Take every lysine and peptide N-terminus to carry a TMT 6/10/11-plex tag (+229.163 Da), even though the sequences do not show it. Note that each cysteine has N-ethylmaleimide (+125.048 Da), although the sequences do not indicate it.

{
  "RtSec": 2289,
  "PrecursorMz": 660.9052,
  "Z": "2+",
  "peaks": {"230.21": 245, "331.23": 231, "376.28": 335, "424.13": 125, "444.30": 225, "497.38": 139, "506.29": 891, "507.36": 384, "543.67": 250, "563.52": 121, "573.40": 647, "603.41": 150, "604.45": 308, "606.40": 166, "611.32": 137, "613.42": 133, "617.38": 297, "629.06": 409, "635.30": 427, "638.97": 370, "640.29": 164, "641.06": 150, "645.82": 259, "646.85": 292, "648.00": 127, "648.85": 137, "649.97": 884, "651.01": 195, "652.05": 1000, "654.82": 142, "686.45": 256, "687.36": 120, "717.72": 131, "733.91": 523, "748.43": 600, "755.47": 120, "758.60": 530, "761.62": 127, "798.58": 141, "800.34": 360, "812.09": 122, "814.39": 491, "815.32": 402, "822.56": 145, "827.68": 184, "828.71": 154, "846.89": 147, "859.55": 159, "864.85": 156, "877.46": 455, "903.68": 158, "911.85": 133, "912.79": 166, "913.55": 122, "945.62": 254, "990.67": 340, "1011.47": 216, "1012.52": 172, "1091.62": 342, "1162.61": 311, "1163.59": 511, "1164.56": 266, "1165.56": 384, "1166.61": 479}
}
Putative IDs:
#1 TIELQMK - confident, 99%
Chemical formula: C53[13C]8H107N11[15N]2O16S | Explained intensity: 32% | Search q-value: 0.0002 | From protein: NADPH oxidase 2 (Cybb, Q61093) | Protein positions: 307-313
Ion assignments: 376.28 y1, 635.30 y3, 748.43 y4, 877.46 y5, 990.67 y6, 331.23 b1, 444.30 b2, 573.40 b3, 686.45 b4, 814.39 b5, 945.62 b6, 617.38 y3-18, 859.55 y5-18, 652.05 p-18^2, 687.36 b4 iso1

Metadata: Taxonomy: Mus musculus. Proteolysis: trypsin. Measured on LTQ Orbitrap Velos (CID). Fragment tolerance: 0.5 m/z.